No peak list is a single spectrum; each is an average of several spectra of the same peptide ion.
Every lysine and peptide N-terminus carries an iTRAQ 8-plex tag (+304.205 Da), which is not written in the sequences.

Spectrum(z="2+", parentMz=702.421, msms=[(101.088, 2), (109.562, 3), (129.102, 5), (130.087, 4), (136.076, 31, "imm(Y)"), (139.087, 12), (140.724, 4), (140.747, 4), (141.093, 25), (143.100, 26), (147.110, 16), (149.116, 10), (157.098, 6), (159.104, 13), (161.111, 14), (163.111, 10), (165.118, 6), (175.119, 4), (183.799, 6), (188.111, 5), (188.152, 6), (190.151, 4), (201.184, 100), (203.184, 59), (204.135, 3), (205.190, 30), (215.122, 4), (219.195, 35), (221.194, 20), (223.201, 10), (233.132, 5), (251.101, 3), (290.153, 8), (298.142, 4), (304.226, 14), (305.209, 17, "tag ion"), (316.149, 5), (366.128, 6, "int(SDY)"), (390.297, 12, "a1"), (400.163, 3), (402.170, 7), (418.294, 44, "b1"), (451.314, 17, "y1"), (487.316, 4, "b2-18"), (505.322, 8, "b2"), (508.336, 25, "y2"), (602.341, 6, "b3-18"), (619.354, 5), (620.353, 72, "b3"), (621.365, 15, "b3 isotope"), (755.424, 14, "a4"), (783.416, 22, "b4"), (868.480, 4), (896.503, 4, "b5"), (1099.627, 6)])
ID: LSDYIGK (99%)
Mods: only the fixed ones
Molecular formula: C50[13C]14H106N14[15N]2O18
Monoisotopic mass: 1402.8281 Da
From protein: 2-Cys peroxiredoxin BAS1, chloroplastic (BAS1, Q96291)
Species: Arabidopsis thaliana

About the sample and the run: The sample originates from Arabidopsis thaliana. How were the ions fragmented? By HCD.